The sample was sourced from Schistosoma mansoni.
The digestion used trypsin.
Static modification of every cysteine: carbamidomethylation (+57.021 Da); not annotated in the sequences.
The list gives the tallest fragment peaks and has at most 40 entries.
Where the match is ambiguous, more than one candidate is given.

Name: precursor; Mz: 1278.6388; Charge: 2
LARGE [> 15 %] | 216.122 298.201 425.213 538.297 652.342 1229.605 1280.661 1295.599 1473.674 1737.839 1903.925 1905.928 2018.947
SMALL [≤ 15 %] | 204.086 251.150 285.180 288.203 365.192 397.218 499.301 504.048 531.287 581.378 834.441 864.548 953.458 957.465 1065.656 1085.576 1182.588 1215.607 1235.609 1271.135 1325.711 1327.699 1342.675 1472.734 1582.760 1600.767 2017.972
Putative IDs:
* SSIHLNPAHQEIGSGGHGFVGGEIR (confidence 90%)
Modified residues: none
Chemical formula: C110H170N36O35
Calculated mass: 2555.2629 Da
Explained intensity: 31%
Cleavages seen: 8 of 24
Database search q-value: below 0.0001
Observed mass: 2555.263 Da
Order taken from the database: S1-H4, P7-E11, G13-H17, G18-V20, G21-E23, I24-R25
Peak identities: y2 (288.20); internal-HLN (365.19); a4 (397.22); b4 (425.21); y5 (531.29); b5 (538.30); b6 (652.34); y8 (834.44); b24-H2O 2+ (1182.59); y13 (1229.61); b12 (1327.70); y14 (1342.68); y16-NH3 (1582.76); y20 (2018.95)